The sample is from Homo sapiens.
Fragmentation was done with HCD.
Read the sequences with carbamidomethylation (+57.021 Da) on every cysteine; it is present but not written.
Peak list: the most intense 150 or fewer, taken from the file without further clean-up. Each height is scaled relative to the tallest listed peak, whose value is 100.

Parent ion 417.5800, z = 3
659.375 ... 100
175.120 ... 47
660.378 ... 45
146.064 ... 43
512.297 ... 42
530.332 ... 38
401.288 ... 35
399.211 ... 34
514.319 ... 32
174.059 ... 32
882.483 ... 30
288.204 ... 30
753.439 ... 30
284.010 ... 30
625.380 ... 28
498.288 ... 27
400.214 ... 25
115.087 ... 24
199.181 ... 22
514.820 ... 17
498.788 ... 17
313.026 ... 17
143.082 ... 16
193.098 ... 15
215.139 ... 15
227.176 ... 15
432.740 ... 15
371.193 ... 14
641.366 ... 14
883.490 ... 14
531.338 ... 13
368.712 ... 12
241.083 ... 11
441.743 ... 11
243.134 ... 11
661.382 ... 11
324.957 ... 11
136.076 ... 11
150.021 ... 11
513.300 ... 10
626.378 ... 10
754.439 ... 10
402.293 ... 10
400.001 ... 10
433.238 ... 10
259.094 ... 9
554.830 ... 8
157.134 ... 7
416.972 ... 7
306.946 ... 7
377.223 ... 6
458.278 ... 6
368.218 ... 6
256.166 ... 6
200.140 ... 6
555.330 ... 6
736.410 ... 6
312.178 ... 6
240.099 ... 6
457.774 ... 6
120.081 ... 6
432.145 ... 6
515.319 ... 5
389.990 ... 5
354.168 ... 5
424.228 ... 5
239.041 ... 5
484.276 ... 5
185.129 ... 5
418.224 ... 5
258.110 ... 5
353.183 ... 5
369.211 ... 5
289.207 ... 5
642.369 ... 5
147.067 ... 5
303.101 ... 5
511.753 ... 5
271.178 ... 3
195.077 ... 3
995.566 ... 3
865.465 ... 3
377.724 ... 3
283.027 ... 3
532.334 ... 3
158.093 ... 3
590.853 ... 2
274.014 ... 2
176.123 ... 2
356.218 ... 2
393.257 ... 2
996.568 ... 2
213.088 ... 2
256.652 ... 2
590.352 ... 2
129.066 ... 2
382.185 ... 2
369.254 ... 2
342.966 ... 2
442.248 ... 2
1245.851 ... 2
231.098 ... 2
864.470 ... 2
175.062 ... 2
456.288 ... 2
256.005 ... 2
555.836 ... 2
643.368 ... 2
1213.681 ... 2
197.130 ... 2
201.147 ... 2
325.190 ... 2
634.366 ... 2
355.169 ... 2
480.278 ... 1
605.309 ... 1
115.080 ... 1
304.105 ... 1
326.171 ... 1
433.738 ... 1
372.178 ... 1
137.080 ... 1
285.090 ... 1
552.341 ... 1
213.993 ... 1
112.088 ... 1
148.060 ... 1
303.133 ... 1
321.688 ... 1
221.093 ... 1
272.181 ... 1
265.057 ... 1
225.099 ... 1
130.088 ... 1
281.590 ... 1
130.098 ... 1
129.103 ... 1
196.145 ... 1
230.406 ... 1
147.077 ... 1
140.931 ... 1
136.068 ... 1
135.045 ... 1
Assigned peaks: 175.120 y1 +R, 312.178 y2 +H, 399.211 y3 +S, 512.297 y4 +L, 256.652 y4 2+, 625.380 y5 +I, 753.439 y6 +Q, 377.223 y6 2+, 882.483 y7 +E, 441.743 y7 2+, 995.566 y8 +L, 554.830 y9 2+ +I, 590.352 y10 2+ +A, 143.082 b2 +AA, 256.166 b3 +I, 369.254 b4 +L, 158.093 y1-NH3, 382.185 y3-NH3, 736.410 y6-NH3, 368.218 y6-H2O 2+, 368.712 y6-NH3 2+, 864.470 y7-H2O, 432.740 y7-H2O 2+, 480.278 b5-H2O, 115.087 a2, 353.183 LEQ-H2O internal, 356.218 ILE internal, 371.193 LEQ internal, 484.276 ILEQ internal, 112.088 Imm-R-NH3, 176.123 y1 13C, 369.211 y6-NH3 2+ 13C, 377.724 y6 2+ 13C, 433.238 y7-H2O 2+ 13C, 433.738 y7-H2O 2+ 13C2, 442.248 y7 2+ 13C, 513.300 y4 13C, 555.330 y9 2+ 13C, 555.836 y9 2+ 13C2, 590.853 y10 2+ 13C, 626.378 y5 13C, 754.439 y6 13C, 883.490 y7 13C, 996.568 y8 13C
Putative peptide: AAILEQILSHR, 99%
Chemical formula: C55H95N17O16
Mass error: +3.1 ppm
Backbone bonds with an ion: 10 of 10
Stretches of unproven order: none